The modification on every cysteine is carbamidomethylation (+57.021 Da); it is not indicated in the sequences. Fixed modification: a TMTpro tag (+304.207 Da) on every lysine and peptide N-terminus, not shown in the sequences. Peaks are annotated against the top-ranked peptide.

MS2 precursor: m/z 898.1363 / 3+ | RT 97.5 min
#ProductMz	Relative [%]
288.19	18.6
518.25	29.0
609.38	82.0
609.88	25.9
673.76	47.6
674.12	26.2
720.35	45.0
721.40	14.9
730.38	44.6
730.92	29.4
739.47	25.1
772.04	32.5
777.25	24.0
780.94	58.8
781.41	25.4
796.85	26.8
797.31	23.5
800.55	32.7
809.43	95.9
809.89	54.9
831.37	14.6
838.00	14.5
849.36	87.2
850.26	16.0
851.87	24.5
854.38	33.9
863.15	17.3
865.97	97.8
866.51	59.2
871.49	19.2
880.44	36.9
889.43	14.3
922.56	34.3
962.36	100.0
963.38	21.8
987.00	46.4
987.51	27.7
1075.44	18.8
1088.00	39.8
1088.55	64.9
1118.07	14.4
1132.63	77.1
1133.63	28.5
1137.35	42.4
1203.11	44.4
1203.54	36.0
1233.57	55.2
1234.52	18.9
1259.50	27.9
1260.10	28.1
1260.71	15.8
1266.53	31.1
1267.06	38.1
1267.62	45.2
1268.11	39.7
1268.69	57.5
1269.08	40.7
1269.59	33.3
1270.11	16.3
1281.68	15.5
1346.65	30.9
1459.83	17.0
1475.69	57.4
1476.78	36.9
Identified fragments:
288.19 → y2
518.25 → y4
720.35 → y6
849.36 → y7
962.36 → y8
1075.44 → y9
1132.63 → y10
1233.57 → y11
1475.69 → y13
1137.35 → y20++
609.38 → b8++
1459.83 → b10
730.38 → b10++
780.94 → b11++
809.43 → b12++
865.97 → b13++
922.56 → b14++
987.00 → b15++
1088.55 → b17++
1203.11 → b19++
1260.10 → b20++
831.37 → y7-H2O
772.04 → b11-H2O++
800.55 → b12-H2O++
673.76 → y12++ or b9++
1346.65 → y12 or b9
721.40 → y6 13C
850.26 → y7 13C
963.38 → y8 13C
1133.63 → y10 13C
1234.52 → y11 13C
1476.78 → y13 13C
Peptide candidates: {"DRLNGEIDELTGILESDTELR": "99%"}
PTMs: only the fixed ones
Elemental formula: C107[13C]7H191N29[15N]2O43
Error: -0.6 ppm
Explained intensity: 60%
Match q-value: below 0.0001
Protein's organism: Streptomyces formicae

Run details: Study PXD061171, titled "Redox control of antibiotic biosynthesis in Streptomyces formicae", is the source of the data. Species sampled: Streptomyces formicae. Protein cleavage by trypsin. Mass spectrometer Orbitrap Eclipse, fragmentation CID. Fragments were measured at unit resolution, so match them within 0.5 m/z.